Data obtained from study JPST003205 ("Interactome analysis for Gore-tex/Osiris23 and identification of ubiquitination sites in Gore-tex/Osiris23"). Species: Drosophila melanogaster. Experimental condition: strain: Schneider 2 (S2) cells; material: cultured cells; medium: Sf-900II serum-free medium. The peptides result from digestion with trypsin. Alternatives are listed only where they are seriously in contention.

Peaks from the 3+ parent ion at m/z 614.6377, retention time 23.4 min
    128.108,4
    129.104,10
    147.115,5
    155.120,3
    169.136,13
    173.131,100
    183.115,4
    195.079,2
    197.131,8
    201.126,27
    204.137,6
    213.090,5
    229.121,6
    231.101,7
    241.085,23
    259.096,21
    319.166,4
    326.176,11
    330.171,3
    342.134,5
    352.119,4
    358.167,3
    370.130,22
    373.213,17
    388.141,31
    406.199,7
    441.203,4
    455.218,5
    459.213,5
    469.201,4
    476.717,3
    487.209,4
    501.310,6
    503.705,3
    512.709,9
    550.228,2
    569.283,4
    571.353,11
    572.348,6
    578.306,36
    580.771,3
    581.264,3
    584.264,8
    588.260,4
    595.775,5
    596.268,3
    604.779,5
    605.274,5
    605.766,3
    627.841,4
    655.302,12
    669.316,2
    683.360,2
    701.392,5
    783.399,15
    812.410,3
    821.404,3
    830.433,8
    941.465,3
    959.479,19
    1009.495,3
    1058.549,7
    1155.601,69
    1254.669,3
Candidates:
#1 TVEEEVPVEEEAKPEK (0.99)
Calculated monoisotopic mass: 1840.8942 Da | Share of listed intensity explained: 81% | Cleavages seen: 13 of 15 | Neutral mass: 1840.891 Da
Labelled peaks:
y1-H2O 129.104
y1 147.115
internal VP-CO 169.136
a2 173.131
b2-H2O 183.115
internal VP 197.131
b2 201.126
internal VE 229.121
internal EE-CO 231.101
internal EE-H2O 241.085
internal EE 259.096
internal EVP 326.176
b3 330.171
internal VEE 358.167
internal EEE-H2O 370.130
y3 373.213
internal EEE 388.141
b4-H2O 441.203
internal EEVP 455.218
b4 459.213
internal VEEE 487.209
y4 501.310
y5 572.348
y10²⁺ 578.306
internal PVEEE 584.264
b5 588.260
y11²⁺ 627.841
internal PVEEEA 655.302
b6-H2O 669.316
y12-H2O²⁺ 683.360
y6 701.392
y14²⁺ 821.404
y7 830.433
y8-H2O 941.465
y8 959.479
y9 1058.549
y10 1155.601
y11 1254.669